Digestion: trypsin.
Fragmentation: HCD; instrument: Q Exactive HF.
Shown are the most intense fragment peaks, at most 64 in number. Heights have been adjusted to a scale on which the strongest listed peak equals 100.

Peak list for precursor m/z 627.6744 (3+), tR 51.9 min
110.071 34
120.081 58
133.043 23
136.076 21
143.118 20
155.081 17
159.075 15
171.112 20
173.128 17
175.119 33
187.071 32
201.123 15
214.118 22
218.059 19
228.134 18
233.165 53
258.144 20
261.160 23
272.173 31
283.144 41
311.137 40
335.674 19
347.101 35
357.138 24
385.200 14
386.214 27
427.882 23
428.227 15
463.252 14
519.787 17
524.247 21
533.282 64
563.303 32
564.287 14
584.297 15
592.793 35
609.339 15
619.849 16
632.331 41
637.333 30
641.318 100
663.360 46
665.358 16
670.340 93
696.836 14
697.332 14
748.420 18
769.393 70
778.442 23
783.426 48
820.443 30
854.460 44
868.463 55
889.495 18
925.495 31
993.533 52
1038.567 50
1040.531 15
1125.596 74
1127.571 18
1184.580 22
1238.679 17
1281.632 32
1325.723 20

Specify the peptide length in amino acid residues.
Its length is 19 residues.

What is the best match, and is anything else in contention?
- AGLGSGLSLSGIVHQELSR - 0.99

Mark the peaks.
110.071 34 immonium H
120.081 58 unassigned
133.043 23 unassigned
136.076 21 unassigned
143.118 20 unassigned
155.081 17 unassigned
159.075 15 unassigned
171.112 20 unassigned
173.128 17 unassigned
175.119 33 y1+
187.071 32 unassigned
201.123 15 unassigned
214.118 22 unassigned
218.059 19 unassigned
228.134 18 GLG internal
233.165 53 unassigned
258.144 20 LGS internal
261.160 23 unassigned
272.173 31 unassigned
283.144 41 unassigned
311.137 40 unassigned
335.674 19 unassigned
347.101 35 unassigned
357.138 24 unassigned
385.200 14 y6++
386.214 27 unassigned
427.882 23 unassigned
428.227 15 unassigned
463.252 14 unassigned
519.787 17 y9++
524.247 21 unassigned
533.282 64 unassigned
563.303 32 y10++
564.287 14 unassigned
584.297 15 unassigned
592.793 35 unassigned
609.339 15 unassigned
619.849 16 y11++
632.331 41 y5+
637.333 30 unassigned
641.318 100 unassigned
663.360 46 y12++
665.358 16 unassigned
670.340 93 unassigned
696.836 14 unassigned
697.332 14 unassigned
748.420 18 y14++
769.393 70 y6+
778.442 23 unassigned
783.426 48 unassigned
820.443 30 y16++
854.460 44 unassigned
868.463 55 y7+
889.495 18 unassigned
925.495 31 unassigned
993.533 52 unassigned
1038.567 50 y9+
1040.531 15 unassigned
1125.596 74 y10+
1127.571 18 unassigned
1184.580 22 unassigned
1238.679 17 y11+
1281.632 32 unassigned
1325.723 20 y12+

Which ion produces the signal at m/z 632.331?
m/z 632.331 corresponds to y5+, i.e. the last 5 residues (QELSR), charge 1+.

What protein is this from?
Very long-chain specific acyl-CoA dehydrogenase, mitochondrial (ACADVL, P48818), residues 513 to 531.